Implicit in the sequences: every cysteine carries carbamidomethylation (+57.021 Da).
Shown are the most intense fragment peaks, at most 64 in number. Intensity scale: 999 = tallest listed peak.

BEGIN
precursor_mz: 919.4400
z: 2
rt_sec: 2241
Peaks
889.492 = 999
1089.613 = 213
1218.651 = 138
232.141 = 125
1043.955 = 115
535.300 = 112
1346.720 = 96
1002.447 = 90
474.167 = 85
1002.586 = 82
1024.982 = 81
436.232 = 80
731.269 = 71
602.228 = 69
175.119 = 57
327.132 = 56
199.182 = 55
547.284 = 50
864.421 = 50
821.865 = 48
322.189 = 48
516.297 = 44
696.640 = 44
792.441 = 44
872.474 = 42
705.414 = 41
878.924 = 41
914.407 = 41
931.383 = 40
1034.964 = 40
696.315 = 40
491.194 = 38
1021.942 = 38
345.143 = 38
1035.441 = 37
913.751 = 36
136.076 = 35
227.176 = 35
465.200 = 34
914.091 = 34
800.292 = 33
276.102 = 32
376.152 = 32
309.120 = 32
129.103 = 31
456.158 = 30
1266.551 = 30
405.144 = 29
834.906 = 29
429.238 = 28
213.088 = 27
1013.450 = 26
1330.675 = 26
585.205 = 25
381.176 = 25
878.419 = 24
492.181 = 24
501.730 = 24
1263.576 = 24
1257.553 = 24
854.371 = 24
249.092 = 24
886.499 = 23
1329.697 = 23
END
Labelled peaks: 175.12 (y1), 322.19 (y2), 436.23 (y3), 535.30 (y4), 705.41 (y6), 792.44 (y7), 889.49 (y8), 1002.59 (y9), 1089.61 (y10), 1218.65 (y11), 1346.72 (y12), 345.14 (b3), 492.18 (b4), 872.47 (y8-NH3), 1329.70 (y12-NH3), 327.13 (b3-H2O), 474.17 (b4-H2O), 602.23 (b5-H2O), 731.27 (b6-H2O), 931.38 (b8-H2O), 249.09 (int. TM(ox)), 276.10 (int. M(ox)Q), 405.14 (int. M(ox)QE), 491.19 (int. NTM(ox)Q)
ID: ENTM(ox)QESLPSGIVNFR
How sure: confident
Modified residues: oxidation on M4
Monoisotopic mass: 1836.8676 Da
Share of listed intensity explained: 60%
Cleavages seen: 12 of 15
Precursor neutral mass: 1836.865 Da
Stretches of unproven order: E1-T3, G11-I12

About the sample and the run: The sample was sourced from Homo sapiens. Protease used: trypsin. These are HCD spectra.